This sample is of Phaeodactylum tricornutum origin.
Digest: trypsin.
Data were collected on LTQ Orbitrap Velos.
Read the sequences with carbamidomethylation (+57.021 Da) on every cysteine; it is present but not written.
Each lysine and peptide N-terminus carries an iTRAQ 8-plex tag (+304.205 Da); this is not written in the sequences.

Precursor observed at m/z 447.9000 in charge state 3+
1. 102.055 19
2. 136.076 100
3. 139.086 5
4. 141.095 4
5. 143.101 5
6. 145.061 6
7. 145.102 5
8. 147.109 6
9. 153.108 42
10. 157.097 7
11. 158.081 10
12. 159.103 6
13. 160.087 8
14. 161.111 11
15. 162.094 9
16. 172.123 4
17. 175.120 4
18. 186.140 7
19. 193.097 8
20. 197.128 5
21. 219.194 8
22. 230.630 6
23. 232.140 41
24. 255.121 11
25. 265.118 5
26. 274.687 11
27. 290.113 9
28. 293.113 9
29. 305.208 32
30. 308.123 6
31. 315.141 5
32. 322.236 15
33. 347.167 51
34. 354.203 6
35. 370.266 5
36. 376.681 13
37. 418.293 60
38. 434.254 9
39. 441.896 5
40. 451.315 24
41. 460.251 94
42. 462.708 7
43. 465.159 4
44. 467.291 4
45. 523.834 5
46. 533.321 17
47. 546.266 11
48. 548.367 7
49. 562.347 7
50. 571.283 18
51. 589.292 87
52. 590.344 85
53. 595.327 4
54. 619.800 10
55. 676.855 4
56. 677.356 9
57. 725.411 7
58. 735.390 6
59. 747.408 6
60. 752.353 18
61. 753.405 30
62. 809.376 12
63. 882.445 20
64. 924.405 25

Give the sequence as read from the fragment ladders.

With a charge of 3+, the precursor at m/z 447.9000 amounts to 1340.678 Da as a neutral molecule.

y series read C-terminus first; origin at water plus a proton (19.018):
y1 175.120: +156.102 = R
y2 232.140: +57.020 = G
y3 347.167: +115.027 = D
y4 460.251: +113.084 = L/I
y5 589.292: +129.041 = E
y6 752.353: +163.061 = Y
y7 809.376: +57.023 = G
y8 924.405: +115.029 = a mass that would fit D
MH+ - last y ion: 417.28 = L/I with the terminal +304.21

b series, N-terminal end first, starting from the mass of a proton (1.007):
b1 418.293: +417.286 = L/I with the terminal +304.21
b2 533.321: +115.028 = a mass that would fit D
b3 590.344: +57.023 = G
b4 753.405: +163.061 = Y
b5 882.445: +129.040 = E

That gives L(115.028 Da)GYELDGR; these steps do not settle the rest. Any L could be I.

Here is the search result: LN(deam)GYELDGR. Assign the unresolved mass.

- N(deam): calculated 115.027, observed 115.028
The peptide's calculated mass is 1340.688 Da.

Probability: 0.99
Annotation: imm(E) at 102.055, imm(Y) at 136.076, y1 at 175.120, y4^2 at 230.630, y2 at 232.140, int YE-CO at 265.118, int YE at 293.113, y3 at 347.167, y6^2 at 376.681, b1 at 418.293, precursor-H2O^3 at 441.896, y4 at 460.251, y8^2 at 462.708, int N(deam)GYE at 465.159, b2 at 533.321, a3 at 562.347, y5-H2O at 571.283, y5 at 589.292, b3 at 590.344, a4 at 725.411, b4-H2O at 735.390, y6 at 752.353, b4 at 753.405, y7 at 809.376, b5 at 882.445, y8 at 924.405